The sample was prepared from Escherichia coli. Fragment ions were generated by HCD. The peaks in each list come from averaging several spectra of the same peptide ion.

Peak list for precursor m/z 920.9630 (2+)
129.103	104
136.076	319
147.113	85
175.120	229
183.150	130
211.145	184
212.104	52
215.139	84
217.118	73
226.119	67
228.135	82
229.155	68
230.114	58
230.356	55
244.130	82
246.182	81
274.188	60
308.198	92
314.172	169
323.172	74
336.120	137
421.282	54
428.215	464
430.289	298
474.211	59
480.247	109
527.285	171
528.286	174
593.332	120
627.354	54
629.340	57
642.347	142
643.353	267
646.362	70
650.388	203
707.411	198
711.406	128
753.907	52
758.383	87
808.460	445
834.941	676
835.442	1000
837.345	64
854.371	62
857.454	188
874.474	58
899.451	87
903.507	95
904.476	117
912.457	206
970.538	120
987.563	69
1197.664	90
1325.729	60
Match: GDYYQNLIVETDRVR
How sure: 99%
Modified residues: none; Elemental formula: C80H125N23O27; Theoretical neutral mass: 1839.9115 Da; Order not shown by the fragments: G1-D2, Y4-L7, V9-E10, T11-D12
Peak labels:
129.103	104 <?>
136.076	319 <immonium Y>
147.113	85 <?>
175.120	229 <y1>
183.150	130 <?>
211.145	184 <?>
212.104	52 <?>
215.139	84 <?>
217.118	73 <?>
226.119	67 <?>
228.135	82 <?>
229.155	68 <?>
230.114	58 <?>
230.356	55 <?>
244.130	82 <?>
246.182	81 <?>
274.188	60 <y2>
308.198	92 <?>
314.172	169 <?>
323.172	74 <?>
336.120	137 <b3>
421.282	54 <?>
428.215	464 <?>
430.289	298 <y3>
474.211	59 <?>
480.247	109 <?>
527.285	171 <?>
528.286	174 <y4-NH3>
593.332	120 <?>
627.354	54 <?>
629.340	57 <y5-NH3>
642.347	142 <?>
643.353	267 <?>
646.362	70 <y5>
650.388	203 <?>
707.411	198 <?>
711.406	128 <?>
753.907	52 <?>
758.383	87 <y6-NH3>
808.460	445 <?>
834.941	676 <y13^2>
835.442	1000 <y13^2 iso1>
837.345	64 <b7-NH3>
854.371	62 <b7>
857.454	188 <y7-NH3>
874.474	58 <y7>
899.451	87 <?>
903.507	95 <?>
904.476	117 <?>
912.457	206 <precursor-NH3^2>
970.538	120 <y8-NH3>
987.563	69 <y8>
1197.664	90 <y10-NH3>
1325.729	60 <y11-NH3>